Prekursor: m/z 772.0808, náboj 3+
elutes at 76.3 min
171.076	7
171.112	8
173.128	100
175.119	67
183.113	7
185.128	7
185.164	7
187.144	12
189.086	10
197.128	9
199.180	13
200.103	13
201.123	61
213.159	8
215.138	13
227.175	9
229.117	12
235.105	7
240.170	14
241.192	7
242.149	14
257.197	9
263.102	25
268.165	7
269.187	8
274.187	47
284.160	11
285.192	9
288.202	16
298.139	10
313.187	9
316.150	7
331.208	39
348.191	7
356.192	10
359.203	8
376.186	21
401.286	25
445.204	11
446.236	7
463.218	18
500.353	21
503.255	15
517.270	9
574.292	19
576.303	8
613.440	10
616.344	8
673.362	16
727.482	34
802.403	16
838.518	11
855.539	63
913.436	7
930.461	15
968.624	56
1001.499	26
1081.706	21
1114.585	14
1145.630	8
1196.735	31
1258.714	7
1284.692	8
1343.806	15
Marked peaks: 175.119 -> y1, 274.187 -> y2, 446.236 -> y3, 503.255 -> y4, 574.292 -> y5, 673.362 -> y6, 802.403 -> y7, 930.461 -> y8, 1001.499 -> y9, 1114.585 -> y10, 1284.692 -> y12, 189.086 -> b2, 913.436 -> y8-NH3, 171.076 -> b2-H2O, 284.160 -> b3-H2O, 200.103 -> internal AAG, 242.149 -> internal VAA, 298.139 -> internal DSL-H2O, 313.187 -> internal IAQ, 316.150 -> internal DSL
Peptide call: STLTDSLVAAAGIIAQEVAGD[Carbamidomethyl]VR - 0.70
Neutral mass: 2313.221 Da

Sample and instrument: Proteolysis: trypsin. Spectra were acquired by HCD fragmentation.